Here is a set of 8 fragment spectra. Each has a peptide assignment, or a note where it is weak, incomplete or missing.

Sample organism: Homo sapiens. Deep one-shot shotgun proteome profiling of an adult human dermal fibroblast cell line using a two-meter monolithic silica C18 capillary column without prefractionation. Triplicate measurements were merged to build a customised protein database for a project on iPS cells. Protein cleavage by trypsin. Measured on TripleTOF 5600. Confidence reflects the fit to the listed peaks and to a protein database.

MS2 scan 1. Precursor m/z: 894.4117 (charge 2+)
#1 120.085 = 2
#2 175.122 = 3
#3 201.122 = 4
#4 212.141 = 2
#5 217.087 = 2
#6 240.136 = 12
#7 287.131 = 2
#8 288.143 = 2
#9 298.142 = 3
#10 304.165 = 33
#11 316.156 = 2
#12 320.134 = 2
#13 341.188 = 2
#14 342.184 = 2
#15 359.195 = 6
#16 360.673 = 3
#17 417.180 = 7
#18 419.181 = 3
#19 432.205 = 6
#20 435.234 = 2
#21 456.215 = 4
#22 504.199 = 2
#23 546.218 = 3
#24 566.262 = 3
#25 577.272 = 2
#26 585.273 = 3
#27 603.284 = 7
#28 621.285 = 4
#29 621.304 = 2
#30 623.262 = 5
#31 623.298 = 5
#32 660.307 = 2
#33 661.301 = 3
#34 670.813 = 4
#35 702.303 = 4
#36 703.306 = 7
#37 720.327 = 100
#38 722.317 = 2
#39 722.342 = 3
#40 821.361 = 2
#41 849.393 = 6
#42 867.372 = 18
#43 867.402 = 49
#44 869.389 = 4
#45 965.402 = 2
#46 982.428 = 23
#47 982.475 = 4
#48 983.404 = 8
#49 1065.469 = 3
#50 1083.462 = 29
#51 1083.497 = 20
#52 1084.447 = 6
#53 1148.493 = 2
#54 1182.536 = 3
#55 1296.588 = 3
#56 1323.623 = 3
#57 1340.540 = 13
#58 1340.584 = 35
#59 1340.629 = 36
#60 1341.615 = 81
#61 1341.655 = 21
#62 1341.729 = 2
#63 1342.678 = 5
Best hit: unidentified
Precursor neutral mass: 1786.809 Da

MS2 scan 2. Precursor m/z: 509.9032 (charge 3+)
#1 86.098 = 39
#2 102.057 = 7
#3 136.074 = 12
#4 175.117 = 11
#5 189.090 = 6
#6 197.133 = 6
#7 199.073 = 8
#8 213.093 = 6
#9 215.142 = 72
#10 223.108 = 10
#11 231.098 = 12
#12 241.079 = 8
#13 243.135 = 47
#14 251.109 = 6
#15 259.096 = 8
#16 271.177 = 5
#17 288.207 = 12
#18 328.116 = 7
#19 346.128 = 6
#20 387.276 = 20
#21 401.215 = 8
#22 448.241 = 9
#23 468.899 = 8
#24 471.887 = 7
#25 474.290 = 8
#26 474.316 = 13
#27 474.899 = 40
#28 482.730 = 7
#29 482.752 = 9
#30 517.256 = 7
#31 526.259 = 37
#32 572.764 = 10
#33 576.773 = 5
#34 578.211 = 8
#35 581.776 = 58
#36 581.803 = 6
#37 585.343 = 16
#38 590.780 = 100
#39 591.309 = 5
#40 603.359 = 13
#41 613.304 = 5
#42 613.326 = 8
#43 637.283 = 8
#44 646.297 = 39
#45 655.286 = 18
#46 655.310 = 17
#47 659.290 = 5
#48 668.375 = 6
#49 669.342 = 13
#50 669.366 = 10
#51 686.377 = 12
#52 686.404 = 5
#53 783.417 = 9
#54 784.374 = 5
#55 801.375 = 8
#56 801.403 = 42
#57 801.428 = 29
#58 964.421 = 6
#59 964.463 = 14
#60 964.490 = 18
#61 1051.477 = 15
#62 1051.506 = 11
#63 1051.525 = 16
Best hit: unassigned
Precursor neutral mass: 1526.688 Da

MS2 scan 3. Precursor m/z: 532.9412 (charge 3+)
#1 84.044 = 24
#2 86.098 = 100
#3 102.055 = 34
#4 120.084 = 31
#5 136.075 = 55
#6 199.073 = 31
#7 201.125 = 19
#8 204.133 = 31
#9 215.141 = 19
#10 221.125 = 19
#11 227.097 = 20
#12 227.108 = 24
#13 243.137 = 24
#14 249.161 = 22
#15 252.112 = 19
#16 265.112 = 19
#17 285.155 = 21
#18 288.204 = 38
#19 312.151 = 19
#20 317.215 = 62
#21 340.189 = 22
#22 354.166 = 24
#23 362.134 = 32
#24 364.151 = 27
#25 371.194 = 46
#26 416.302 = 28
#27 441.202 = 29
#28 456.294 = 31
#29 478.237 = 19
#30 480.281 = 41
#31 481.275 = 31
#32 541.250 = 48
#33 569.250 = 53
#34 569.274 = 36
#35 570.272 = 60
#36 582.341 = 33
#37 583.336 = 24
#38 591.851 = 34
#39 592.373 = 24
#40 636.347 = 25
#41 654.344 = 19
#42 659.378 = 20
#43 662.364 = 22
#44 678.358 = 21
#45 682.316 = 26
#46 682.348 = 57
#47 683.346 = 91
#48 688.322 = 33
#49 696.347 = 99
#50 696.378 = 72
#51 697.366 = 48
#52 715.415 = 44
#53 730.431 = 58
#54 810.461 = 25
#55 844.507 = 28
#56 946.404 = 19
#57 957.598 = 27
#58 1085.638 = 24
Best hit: unidentified
Precursor neutral mass: 1595.802 Da

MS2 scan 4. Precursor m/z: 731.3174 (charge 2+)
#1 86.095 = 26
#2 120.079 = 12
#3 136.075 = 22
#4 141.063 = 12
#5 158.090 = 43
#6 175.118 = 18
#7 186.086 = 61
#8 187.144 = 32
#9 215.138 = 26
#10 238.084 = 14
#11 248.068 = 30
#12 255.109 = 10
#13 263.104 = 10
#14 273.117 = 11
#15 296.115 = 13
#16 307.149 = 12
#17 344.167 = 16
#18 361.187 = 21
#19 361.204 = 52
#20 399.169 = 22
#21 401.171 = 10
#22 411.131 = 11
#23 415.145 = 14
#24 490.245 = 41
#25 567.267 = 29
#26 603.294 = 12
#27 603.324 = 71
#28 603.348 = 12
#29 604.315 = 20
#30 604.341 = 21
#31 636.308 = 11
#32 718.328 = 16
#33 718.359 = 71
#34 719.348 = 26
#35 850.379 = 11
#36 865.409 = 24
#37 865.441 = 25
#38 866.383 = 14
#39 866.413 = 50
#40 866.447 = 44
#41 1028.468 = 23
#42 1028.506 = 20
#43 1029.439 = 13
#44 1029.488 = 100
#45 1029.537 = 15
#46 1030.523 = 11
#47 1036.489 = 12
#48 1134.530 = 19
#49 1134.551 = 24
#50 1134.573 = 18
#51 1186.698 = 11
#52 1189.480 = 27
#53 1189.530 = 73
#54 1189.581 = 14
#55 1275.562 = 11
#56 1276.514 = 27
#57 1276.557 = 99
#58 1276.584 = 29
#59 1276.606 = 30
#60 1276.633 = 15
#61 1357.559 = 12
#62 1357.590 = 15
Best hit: no reliable match
Precursor neutral mass: 1460.620 Da

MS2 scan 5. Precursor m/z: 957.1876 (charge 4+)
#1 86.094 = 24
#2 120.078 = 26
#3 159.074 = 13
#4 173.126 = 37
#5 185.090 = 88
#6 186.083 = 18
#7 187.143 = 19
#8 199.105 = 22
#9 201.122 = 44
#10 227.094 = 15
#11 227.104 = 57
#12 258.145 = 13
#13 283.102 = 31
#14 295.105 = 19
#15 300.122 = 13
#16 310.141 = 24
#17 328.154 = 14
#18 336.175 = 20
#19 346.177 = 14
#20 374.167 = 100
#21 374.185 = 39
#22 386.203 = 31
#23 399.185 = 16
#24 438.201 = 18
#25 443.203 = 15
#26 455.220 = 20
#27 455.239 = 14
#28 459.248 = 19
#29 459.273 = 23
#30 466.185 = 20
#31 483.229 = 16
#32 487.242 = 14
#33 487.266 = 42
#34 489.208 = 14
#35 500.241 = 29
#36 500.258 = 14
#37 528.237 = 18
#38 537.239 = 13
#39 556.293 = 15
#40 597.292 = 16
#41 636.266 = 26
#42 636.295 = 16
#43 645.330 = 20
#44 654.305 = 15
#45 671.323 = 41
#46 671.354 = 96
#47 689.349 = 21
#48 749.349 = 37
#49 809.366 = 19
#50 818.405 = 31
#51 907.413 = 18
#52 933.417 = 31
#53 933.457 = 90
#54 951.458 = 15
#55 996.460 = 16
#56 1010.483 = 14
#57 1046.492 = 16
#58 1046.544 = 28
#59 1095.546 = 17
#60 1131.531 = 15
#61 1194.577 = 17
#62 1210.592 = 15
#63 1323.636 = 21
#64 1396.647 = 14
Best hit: no reliable match
Precursor neutral mass: 3824.721 Da

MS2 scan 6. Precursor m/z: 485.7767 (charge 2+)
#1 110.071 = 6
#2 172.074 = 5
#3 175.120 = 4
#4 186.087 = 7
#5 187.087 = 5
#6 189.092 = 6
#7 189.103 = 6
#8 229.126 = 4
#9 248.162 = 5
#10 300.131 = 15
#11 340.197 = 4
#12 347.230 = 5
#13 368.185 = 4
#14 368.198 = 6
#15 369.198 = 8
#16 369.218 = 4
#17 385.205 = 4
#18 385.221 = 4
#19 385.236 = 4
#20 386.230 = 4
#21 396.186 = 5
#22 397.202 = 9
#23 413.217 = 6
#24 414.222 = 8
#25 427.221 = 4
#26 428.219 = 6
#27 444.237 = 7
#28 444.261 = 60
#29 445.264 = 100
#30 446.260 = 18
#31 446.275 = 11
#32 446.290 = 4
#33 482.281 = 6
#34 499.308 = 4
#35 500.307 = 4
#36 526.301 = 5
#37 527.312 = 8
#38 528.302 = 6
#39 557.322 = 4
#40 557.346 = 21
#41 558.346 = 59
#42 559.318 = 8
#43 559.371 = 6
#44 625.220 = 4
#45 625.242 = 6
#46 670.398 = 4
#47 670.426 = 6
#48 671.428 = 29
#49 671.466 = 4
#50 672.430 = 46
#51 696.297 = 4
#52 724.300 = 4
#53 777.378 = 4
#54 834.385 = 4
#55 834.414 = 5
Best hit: GGGQIIPTAR selected as M+1
Est. probability: 75%
Other candidates: n/a
Precursor neutral mass: 969.539 Da (M+1 peak)
Labelled peaks:
  175.12 y1
  444.26 y4
  557.35 y5
  670.43 y6
  172.07 b3
  300.13 b4
  413.22 b5
  526.30 b6
  229.13 y2-NH3
  396.19 b5-NH3
  385.22 a5
  558.35 y5 iso1
  671.43 y6 iso1

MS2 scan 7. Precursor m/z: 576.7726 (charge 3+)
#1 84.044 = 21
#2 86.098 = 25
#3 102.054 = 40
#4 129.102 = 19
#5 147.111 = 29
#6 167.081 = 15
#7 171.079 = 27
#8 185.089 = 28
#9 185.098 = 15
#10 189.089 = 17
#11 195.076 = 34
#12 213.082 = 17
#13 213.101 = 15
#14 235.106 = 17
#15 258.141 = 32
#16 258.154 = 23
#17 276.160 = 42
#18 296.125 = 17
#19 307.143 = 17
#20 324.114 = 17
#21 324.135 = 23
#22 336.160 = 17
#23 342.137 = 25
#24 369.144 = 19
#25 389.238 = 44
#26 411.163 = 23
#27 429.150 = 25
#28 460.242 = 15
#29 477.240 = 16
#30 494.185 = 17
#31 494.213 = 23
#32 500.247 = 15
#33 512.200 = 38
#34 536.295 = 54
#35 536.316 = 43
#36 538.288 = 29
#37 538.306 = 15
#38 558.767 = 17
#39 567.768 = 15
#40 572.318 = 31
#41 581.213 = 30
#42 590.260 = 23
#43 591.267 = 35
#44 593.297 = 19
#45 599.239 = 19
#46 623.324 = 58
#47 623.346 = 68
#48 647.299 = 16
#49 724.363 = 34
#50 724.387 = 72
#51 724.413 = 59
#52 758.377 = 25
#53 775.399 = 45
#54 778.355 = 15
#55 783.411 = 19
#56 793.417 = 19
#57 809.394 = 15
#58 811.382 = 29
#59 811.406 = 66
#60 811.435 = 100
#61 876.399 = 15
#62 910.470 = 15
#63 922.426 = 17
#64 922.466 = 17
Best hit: unknown
Precursor neutral mass: 1727.296 Da

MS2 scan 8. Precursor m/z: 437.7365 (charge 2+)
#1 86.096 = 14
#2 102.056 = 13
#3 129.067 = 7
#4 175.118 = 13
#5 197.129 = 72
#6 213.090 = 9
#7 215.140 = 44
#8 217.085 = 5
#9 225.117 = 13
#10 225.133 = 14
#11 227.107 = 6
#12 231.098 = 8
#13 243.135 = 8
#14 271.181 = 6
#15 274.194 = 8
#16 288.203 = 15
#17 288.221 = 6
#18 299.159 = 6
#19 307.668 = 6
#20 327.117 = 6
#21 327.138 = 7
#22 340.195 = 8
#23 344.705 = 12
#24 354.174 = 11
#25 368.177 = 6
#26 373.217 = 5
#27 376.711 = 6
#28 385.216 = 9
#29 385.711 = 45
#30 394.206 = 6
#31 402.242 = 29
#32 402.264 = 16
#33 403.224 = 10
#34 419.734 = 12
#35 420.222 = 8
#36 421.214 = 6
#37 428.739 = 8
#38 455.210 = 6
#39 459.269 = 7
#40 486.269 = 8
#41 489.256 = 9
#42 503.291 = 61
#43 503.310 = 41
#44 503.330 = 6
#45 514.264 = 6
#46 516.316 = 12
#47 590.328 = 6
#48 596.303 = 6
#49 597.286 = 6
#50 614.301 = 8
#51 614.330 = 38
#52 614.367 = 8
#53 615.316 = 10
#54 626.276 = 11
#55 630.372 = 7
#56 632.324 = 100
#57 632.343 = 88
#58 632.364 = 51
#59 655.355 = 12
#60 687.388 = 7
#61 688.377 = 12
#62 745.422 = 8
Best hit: EIETNLR
Est. probability: 95%
Other candidates: n/a
Mods: none
Calculated monoisotopic mass: 873.4556 Da
Mass error: +3.3 ppm
Precursor neutral mass: 873.458 Da
Labelled peaks:
  175.12 y1
  288.20 y2
  402.24 y3
  503.29 y4
  632.34 y5
  745.42 y6
  373.22 y6 2+
  243.14 b2
  271.18 y2-NH3
  385.22 y3-NH3
  486.27 y4-NH3
  614.33 y5-H2O
  615.32 y5-NH3
  307.67 y5-H2O 2+
  455.21 b4-H2O
  102.06 a1
  215.14 a2
  86.10 imm(L/I)